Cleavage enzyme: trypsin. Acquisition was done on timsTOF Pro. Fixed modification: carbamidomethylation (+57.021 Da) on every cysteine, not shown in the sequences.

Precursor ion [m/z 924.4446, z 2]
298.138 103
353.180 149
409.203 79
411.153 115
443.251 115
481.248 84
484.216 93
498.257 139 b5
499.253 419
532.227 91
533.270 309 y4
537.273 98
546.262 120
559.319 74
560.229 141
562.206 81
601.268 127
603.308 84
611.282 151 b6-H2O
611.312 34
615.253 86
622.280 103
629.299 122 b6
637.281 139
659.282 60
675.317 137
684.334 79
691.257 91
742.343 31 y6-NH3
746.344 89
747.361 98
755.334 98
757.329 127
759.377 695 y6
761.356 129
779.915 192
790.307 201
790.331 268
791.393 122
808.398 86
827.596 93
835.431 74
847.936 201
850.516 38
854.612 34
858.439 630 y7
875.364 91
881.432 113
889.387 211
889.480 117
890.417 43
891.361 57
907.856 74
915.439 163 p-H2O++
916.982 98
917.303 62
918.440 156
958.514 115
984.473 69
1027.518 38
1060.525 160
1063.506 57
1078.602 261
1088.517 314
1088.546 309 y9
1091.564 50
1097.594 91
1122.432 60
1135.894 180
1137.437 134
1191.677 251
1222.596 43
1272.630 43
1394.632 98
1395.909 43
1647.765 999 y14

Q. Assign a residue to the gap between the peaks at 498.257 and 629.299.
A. Gap: 131.042 | Match: methionine (M) | Residue mass: 131.040

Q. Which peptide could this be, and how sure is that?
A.
- SLPEAMMMVVPEAWEK (firm)

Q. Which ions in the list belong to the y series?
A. y4, y6, y7, y9 and y14.